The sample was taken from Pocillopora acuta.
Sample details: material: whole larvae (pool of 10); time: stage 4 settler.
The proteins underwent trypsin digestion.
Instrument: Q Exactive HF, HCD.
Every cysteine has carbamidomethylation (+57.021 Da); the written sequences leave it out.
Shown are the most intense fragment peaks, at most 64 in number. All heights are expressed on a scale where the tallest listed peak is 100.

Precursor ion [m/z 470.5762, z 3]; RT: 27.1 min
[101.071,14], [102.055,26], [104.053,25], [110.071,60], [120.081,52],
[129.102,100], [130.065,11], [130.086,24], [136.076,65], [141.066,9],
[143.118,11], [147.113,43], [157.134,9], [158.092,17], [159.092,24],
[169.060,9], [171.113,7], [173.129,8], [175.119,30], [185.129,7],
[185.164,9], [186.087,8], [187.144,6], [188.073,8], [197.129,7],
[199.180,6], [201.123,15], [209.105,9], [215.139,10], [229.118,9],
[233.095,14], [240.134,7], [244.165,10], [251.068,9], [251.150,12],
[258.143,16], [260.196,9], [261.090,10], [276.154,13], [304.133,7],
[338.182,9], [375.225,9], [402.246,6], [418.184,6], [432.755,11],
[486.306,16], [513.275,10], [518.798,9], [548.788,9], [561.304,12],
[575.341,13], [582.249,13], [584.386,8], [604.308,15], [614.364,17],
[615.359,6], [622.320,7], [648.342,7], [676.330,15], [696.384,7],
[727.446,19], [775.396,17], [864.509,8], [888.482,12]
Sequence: NAQAHIVDWVEK (99%)
Molecular formula: C63H96N18O19; Precursor mass error: -2.2 ppm; Bonds covered: 11 of 11; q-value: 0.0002; Precursor neutral mass: 1408.707 Da; Order not shown by the fragments: none
Marked peaks: 101.071 [imm Q], 102.055 [imm E], 110.071 [imm H], 129.102 [y1-H2O], 130.086 [y1-NH3], 147.113 [y1], 158.092 [a2], 159.092 [imm W], 169.060 [b2-NH3], 186.087 [b2], 258.143 [y2-H2O], 276.154 [y2], 375.225 [y3], 513.275 [y8^2], 548.788 [y9^2], 561.304 [y4], 604.308 [y10-NH3^2], 648.342 [y11^2], 676.330 [y5], 775.396 [y6], 888.482 [y7]